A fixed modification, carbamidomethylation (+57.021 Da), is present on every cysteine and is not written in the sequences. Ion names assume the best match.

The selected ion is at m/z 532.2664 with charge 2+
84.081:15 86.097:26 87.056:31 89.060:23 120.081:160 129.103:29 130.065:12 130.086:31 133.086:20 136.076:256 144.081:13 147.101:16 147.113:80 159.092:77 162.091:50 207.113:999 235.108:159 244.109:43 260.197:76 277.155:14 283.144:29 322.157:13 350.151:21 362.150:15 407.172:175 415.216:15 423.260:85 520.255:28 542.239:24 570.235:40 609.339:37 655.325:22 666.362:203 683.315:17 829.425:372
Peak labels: 84.081: imm K-NH3, 86.097: imm L/I, 120.081: imm F, 129.103: y1-H2O, 130.086: y1-NH3, 136.076: imm Y, 147.113: y1, 159.092: imm W, 207.113: a2, 235.108: b2, 244.109: int(GW), 260.197: y2, 277.155: int(YL), 322.157: int(WY-CO), 350.151: int(WY), 407.172: int(YGW), 415.216: y6^2, 423.260: y3, 520.255: int(GWYL), 570.235: int(YGWY), 609.339: y4, 666.362: y5, 829.425: y6
Peptide: SFYGWYLK
Conf.: near certain
Mods: none
Formula: C55H70N10O12
Error: +0.7 ppm
Backbone bonds with an ion: 6 of 7
Precursor neutral mass: 1062.518 Da
Order taken from the database: S1-F2

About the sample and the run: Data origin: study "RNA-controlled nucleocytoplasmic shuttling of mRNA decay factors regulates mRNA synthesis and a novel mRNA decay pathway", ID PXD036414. Derived from Saccharomyces cerevisiae. The peptides result from digestion with trypsin. Measured on Q Exactive (HCD).